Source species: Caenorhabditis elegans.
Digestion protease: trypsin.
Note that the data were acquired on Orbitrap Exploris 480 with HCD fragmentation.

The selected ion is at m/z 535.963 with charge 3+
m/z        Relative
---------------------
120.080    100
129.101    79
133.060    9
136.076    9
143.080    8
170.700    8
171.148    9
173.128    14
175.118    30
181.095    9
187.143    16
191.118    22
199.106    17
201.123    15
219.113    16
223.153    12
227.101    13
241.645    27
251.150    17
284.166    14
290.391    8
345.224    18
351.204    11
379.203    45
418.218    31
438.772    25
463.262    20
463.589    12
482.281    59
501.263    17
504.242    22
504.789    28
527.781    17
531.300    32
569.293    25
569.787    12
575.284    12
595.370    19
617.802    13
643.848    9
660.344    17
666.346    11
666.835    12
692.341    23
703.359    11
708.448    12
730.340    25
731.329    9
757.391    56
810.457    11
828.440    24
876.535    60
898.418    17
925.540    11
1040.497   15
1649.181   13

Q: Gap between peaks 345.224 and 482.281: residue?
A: A difference of 137.057 is observed; it matches histidine (H), residue mass 137.059.

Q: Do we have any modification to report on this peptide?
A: Yes, this peptide has carbamidomethylation on C4.

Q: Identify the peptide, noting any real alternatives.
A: FATC[+57.0215]HLPALIHVAR
ID confidence: 99%

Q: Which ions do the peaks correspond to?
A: 175.118 = y1 +R, 345.224 = y3 +VA, 482.281 = y4 +H, 241.645 = y4 2+, 595.370 = y5 +I, 708.448 = y6 +L, 876.535 = y8 +PA, 438.772 = y8 2+, 219.113 = b2 +FA, 730.340 = b6, 898.418 = b8 +PA, 191.118 = a2, 120.080 = imm(F)

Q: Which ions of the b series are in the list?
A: b2, b6 and b8.